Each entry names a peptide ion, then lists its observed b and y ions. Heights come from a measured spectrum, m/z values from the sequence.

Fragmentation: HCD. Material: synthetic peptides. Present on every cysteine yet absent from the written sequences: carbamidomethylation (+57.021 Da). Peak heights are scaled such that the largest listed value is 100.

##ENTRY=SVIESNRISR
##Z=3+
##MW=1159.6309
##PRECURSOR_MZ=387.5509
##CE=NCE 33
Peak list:
175.119   9 y1
187.108   10 b2
262.151   4 y2
323.193   1 y5 2+
366.709   23 y6 2+
375.235   4 y3
431.230   31 y7 2+
487.773   100 y8 2+
537.307   3 y9 2+

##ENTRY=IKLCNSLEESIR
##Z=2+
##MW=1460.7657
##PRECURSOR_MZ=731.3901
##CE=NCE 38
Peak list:
175.119   41 y1
242.186   32 b2
288.203   6 y2
355.270   21 b3
375.235   30 y3
504.278   30 y4
633.320   21 y5
674.848   15 y11 2+
746.404   20 y6
833.436   38 y7
947.479   49 y8
1107.510   97 y9
1220.594   100 y10
1348.689   4 y11

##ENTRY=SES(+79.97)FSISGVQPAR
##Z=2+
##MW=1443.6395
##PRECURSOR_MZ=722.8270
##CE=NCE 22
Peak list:
175.119   13 y1
217.082   7 b2
343.209   71 y3
384.080   5 b3
471.267   44 y4
570.336   5 y5
614.790   6 y11 2+
618.181   8 b5
627.357   43 y6
714.389   100 y7
827.473   22 y8
914.505   37 y9
974.387   7 b9
1061.574   10 y10
1102.445   15 b10
1228.572   6 y11

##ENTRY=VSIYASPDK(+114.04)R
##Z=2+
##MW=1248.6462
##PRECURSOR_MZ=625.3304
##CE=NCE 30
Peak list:
175.119   5 y1
187.108   15 b2
300.192   9 b3
358.688   5 y5 2+
394.206   1 y6 2+
417.257   35 y2
463.255   3 b4
475.738   13 y7 2+
532.284   8 y3
534.292   2 b5
575.796   3 y9 2+
629.337   56 y4
716.369   85 y5
787.406   98 y6
950.469   100 y7
1063.553   12 y8
1150.585   8 y9

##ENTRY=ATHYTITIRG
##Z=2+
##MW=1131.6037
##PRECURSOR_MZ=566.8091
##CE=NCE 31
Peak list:
173.092   5 b2
232.140   2 y2
310.151   38 b3
345.224   3 y3
446.272   11 y4
473.214   10 b4
480.767   100 y8 2+
529.293   3 b9 2+
531.291   21 y9 2+
559.356   13 y5
574.262   4 b5
660.404   63 y6
823.467   78 y7
960.526   9 y8

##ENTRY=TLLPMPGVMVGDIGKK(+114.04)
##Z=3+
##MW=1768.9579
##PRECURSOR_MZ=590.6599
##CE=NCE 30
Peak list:
215.139   100 b2
261.156   13 y1
280.182   2 y4 2+
328.223   15 b3
337.695   2 y5 2+
389.251   6 y2
415.740   5 y7 2+
446.272   27 y3
481.260   3 y8 2+
556.316   5 b5
559.356   18 y4
607.832   91 y11 2+
673.352   11 y12 2+
674.383   15 y5
710.391   6 b7
721.878   44 y13 2+
731.405   73 y6
778.420   27 y14 2+
809.459   14 b8
830.473   26 y7
940.499   11 b9
961.514   18 y8
1060.582   2 y9
1117.603   4 y10
1214.656   26 y11
1345.697   2 y12

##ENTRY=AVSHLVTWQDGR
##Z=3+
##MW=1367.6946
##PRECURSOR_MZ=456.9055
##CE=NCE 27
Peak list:
171.113   12 b2
175.119   5 y1
232.140   56 y2
238.117   5 y4 2+
254.648   1 b5 2+
331.156   8 y5 2+
347.167   69 y3
354.706   3 b7 2+
381.680   3 y6 2+
395.204   11 b4
447.745   4 b8 2+
475.226   100 y4
508.288   34 b5
556.286   3 y9 2+
599.802   20 y10 2+
607.356   36 b6
649.336   5 y11 2+
661.305   35 y5
708.404   31 b7
762.353   20 y6
861.421   8 y7
894.483   3 b8
974.505   7 y8

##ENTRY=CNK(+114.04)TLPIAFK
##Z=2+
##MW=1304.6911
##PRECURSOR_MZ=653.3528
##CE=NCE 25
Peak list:
147.113   33 y1
275.081   22 b2
294.181   35 y2
365.218   38 y3
478.302   8 y4
506.766   7 b8 2+
516.316   13 y8 2+
517.219   32 b3
573.338   8 y9 2+
575.355   100 y5
618.266   9 b4
688.439   32 y6
731.350   25 b5
789.487   81 y7
941.487   12 b7
1012.524   18 b8
1031.625   34 y8
1159.593   18 b9

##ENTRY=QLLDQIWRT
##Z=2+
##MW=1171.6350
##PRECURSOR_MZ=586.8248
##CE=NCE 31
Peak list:
120.066   4 y1
242.150   17 b2
276.167   20 y2
355.234   10 b3
462.246   49 y3
470.261   5 b4
527.296   13 b8 2+
575.330   35 y4
703.389   57 y5
818.416   85 y6
931.500   100 y7
1044.584   10 y8